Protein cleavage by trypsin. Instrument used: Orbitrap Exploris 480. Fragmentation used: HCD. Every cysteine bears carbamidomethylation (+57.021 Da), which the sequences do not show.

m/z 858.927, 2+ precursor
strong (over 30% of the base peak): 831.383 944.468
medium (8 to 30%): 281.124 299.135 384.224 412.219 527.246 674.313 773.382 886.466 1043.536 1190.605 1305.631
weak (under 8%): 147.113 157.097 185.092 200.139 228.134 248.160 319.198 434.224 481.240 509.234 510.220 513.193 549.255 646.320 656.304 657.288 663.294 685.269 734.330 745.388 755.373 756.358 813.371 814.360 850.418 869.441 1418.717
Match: PSNIDFVIPANDDATK - very high, 99%
Formula: C75H117N19O27; Calculated mass: 1715.8366 Da; Protein match: Small ribosomal subunit protein uS2 (rpsB, A0AB37MFR7); Protein positions: 193-208; Protein's organism: Bacteroides intestinalis; Precursor neutral mass: 1715.839 Da; Cleavage: one end was not made by the enzyme; Order not fixed by the main ion series: P1-S2
Matched peaks: 147.113 = y1, 157.097 = a2, 185.092 = b2, 200.139 = int(NI-CO), 228.134 = int(NI), 248.160 = y2, 281.124 = b3-H2O, 299.135 = b3, 319.198 = y3, 384.224 = a4, 412.219 = b4, 434.224 = y4, 509.234 = b5-H2O, 510.220 = b5-NH3, 513.193 = int(PANDD), 527.246 = b5, 549.255 = y5, 646.320 = a6, 656.304 = b6-H2O, 657.288 = b6-NH3, 663.294 = y6, 674.313 = b6, 734.330 = y7, 745.388 = a7, 755.373 = b7-H2O, 756.358 = b7-NH3, 773.382 = b7, 813.371 = y8-H2O, 814.360 = y8-NH3, 831.383 = y8, 850.418 = parent-NH3++, 869.441 = b8-NH3, 886.466 = b8, 944.468 = y9, 1043.536 = y10, 1190.605 = y11, 1305.631 = y12, 1418.717 = y13